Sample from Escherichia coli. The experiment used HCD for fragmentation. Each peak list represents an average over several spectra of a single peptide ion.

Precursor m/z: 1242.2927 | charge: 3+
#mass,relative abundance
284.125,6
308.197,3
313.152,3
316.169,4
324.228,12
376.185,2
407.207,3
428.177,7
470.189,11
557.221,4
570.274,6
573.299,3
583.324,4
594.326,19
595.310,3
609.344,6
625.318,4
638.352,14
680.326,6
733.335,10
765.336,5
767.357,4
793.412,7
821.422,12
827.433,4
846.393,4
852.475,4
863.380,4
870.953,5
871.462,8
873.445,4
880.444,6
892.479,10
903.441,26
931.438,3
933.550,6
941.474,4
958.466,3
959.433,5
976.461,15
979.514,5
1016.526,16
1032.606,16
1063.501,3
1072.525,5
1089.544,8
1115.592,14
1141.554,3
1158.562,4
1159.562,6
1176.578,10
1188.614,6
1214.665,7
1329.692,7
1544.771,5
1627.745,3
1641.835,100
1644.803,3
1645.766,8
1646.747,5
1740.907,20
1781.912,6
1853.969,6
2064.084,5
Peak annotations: y3 = 407.207, y4 = 570.274, y5 = 733.335, y7 = 903.441, y8 = 1016.526, y9 = 1115.592, y10 = 1214.665, y11 = 1329.692, y13 = 1544.771, y14 = 1641.835, y14^2 = 821.422, y15 = 1740.907, y15^2 = 870.953, y16 = 1853.969, b3 = 316.169, b7 = 765.336, internal PAN[Deamidated] = 284.125, internal PSQ = 313.152, internal PII = 324.228, internal PSQD = 428.177, internal PAN[Deamidated]GE = 470.189, y15^2 13C = 871.462
Putative peptide: ALMM[Oxidation]STNNILSPAN[Deamidated]GEPIIVPSQDVVLGLYYMTR
Est. probability: 70%
Other contenders: ALMM[Oxidation]STNN[Deamidated]ILSPANGEPIIVPSQDVVLGLYYMTR, probability 15%
The peaks do not settle the modification site.
Species: Escherichia coli